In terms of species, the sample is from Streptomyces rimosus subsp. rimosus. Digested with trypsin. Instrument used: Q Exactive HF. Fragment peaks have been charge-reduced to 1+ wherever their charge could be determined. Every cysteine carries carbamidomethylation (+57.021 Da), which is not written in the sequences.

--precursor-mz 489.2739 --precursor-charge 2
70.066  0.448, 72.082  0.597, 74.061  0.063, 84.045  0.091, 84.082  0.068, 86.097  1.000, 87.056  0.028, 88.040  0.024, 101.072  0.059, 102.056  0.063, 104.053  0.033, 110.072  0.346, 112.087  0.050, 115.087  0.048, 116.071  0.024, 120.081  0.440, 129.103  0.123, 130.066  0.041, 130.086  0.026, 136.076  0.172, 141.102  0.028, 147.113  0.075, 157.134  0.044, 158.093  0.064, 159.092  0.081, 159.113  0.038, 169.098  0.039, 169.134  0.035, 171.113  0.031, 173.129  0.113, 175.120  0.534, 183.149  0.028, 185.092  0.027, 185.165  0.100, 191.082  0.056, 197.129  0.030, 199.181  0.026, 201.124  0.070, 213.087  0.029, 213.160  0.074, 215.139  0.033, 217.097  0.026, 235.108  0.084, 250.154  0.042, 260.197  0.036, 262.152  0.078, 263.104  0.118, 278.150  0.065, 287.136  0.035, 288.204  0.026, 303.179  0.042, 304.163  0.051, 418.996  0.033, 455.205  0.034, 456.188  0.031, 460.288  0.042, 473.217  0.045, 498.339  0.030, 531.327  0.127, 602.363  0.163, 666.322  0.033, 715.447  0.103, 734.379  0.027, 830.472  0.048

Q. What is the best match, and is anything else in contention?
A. FDLAATLAR, 98%

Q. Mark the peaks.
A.
86.10,Imm-L/I
175.12,y1
120.08,Imm-F
602.36,y6
531.33,y5
263.10,b2
715.45,y7
235.11,a2
158.09,y1-NH3
74.06,Imm-T
112.09,Imm-R-NH3
830.47,y8
460.29,y4
215.14,TL internal
197.13,TL-H2O internal
88.04,Imm-D

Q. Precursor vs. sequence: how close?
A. Since the calculated m/z is 489.2744, the error works out to -1.0 ppm.

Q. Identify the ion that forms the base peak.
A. The peak at m/z 86.097 comes from Imm-L/I, that is, the immonium ion of leucine or isoleucine.